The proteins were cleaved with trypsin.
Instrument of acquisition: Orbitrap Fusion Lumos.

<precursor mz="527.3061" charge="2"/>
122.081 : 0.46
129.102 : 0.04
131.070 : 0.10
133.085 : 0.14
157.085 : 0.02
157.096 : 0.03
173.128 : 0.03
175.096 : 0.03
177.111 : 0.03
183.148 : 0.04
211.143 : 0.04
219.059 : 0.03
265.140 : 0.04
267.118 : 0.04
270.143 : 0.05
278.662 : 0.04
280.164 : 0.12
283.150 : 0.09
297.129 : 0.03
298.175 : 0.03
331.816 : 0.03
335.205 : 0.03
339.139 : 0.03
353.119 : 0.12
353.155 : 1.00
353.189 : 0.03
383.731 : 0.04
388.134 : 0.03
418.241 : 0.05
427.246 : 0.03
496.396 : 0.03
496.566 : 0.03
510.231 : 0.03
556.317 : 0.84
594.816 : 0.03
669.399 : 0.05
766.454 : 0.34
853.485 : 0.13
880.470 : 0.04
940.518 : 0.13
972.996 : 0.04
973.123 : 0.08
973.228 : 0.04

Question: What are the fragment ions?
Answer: 173.128 a2, 270.143 b3-18, 278.662 y5^2, 280.164 internal SPL-18, 298.175 internal SPL, 335.205 y6^2, 383.731 y7^2, 418.241 y8-18^2, 427.246 y8^2, 556.317 y5, 669.399 y6, 766.454 y7, 853.485 y8, 940.518 y9

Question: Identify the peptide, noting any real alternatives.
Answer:
#1 LSSPLPNIGR [firm]

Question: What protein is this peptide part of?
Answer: Uncharacterized protein (SS50377_16167, V6LH53), residues 2980 to 2989.

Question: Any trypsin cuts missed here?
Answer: Count: 0.